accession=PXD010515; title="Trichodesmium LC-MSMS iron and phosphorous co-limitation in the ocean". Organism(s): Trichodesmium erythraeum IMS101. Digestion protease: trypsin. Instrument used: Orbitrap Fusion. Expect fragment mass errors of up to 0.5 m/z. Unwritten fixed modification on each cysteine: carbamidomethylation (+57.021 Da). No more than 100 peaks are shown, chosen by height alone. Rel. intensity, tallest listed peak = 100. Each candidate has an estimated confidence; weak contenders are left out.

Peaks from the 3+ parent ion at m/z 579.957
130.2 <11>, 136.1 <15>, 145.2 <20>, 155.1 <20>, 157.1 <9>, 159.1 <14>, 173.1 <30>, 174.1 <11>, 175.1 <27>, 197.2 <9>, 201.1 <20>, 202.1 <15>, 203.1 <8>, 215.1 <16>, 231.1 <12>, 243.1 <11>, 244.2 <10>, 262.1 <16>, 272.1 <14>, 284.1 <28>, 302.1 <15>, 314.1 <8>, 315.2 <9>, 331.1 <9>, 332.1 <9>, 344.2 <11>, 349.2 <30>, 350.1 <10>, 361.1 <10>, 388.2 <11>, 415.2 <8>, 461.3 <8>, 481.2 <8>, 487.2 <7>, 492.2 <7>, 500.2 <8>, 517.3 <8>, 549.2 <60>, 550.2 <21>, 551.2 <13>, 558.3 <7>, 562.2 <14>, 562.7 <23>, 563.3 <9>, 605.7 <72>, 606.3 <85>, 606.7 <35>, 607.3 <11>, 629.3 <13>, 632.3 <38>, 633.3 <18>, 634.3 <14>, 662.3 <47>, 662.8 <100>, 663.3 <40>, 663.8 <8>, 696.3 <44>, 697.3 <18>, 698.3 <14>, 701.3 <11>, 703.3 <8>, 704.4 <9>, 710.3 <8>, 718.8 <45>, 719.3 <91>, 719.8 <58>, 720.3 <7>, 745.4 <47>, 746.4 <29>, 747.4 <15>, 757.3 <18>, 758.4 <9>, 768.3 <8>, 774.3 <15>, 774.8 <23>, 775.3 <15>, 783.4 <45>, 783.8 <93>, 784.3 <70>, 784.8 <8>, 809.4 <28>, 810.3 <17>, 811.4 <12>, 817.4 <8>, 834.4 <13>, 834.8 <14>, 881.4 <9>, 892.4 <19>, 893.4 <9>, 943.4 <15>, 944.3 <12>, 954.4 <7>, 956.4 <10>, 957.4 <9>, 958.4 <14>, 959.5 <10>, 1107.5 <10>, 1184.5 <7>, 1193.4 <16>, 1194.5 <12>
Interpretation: ATEIISYWQEEGRR
Estimated probability: 0.99
Alternatives: none close
Modifications: none
Source protein: Probable small ribosomal subunit protein cS23 (Tery_3451, Q10YY1)
Protein positions: 67-80
Taxon: Trichodesmium erythraeum
Stretches of unproven order: A1-T2, Q9-E10
Fragment matches: y1 at 175.1, y2 at 331.1, y3 at 388.2, y4 at 517.3, y6 at 774.3, y7^2+ at 481.2, y8^2+ at 562.2, y9^2+ at 606.3, y10^2+ at 662.8, y11^2+ at 719.3, y12^2+ at 783.8, b2 at 173.1, b3 at 302.1, b4 at 415.2, b12^2+ at 704.4, y5-NH3 at 629.3, y6-NH3 at 757.3, b2-H2O at 155.1, b3-H2O at 284.1, a2 at 145.2, imm Y at 136.1, imm W at 159.1, y6-NH3 iso1 at 758.4